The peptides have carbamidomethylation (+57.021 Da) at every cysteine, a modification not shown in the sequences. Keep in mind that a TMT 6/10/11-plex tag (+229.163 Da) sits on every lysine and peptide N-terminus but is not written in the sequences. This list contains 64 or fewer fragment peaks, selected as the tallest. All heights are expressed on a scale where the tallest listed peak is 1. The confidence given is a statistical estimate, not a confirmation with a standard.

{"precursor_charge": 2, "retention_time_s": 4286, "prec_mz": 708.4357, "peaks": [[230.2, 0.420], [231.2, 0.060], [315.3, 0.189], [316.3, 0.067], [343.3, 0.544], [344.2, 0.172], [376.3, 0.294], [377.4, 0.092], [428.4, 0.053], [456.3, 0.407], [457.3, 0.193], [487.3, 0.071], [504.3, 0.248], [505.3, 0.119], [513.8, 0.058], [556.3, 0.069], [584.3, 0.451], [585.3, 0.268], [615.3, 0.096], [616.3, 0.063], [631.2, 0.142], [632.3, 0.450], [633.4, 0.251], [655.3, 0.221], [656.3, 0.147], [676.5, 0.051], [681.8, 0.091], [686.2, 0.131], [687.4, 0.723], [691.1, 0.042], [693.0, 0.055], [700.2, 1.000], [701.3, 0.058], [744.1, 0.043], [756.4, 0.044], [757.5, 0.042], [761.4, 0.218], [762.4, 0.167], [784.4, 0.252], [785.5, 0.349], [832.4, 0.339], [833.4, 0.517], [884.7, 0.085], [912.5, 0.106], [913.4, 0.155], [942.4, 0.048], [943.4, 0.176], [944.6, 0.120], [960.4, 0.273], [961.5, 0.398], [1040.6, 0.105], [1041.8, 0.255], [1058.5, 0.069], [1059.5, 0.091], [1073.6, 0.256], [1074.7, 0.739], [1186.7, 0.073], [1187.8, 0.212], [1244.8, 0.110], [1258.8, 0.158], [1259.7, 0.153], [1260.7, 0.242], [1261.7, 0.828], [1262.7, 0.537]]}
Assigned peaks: 376.3 = y(1) +K; 504.3 = y(2) +Q; 632.3 = y(3) +Q; 761.4 = y(4) +E; 832.4 = y(5) +A; 960.4 = y(6) +Q; 1073.6 = y(7) +L; 343.3 = b(1) +L; 456.3 = b(2) +L; 584.3 = b(3) +Q; 655.3 = b(4) +A; 784.4 = b(5) +E; 912.5 = b(6) +Q; 1040.6 = b(7) +Q; 487.3 = y(2)-17; 615.3 = y(3)-17; 942.4 = y(6)-18; 943.4 = y(6)-17; 315.3 = a(1); 428.4 = a(2); 556.3 = a(3); 756.4 = a(5); 700.2 = precursor-17(2+); 377.4 = y(1) M+1; 944.6 = y(6)-17 M+1
Shortlist:
1. LLQAEQQK (confidence 99%)
PTMs: only the fixed ones | Monoisotopic mass: 1414.8550 Da | Precursor mass error: +1.3 ppm | Share of listed intensity explained: 42% | Backbone bonds with an ion: 7 of 7 | Source protein: SNW/SKI-interacting protein A (PAPYR_106, A0ABQ8UUV9) | Residues: 256-263 | Precursor neutral mass: 1414.857 Da

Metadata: The analysed material came from Paratrimastix pyriformis. Experimental condition: material: cells; tmt channels: differential centrifugation subcellular fractions (LOPIT). Proteolysis: trypsin. MS instrument: Orbitrap Fusion | fragmentation: CID. Expect fragment mass errors of up to 0.5 m/z.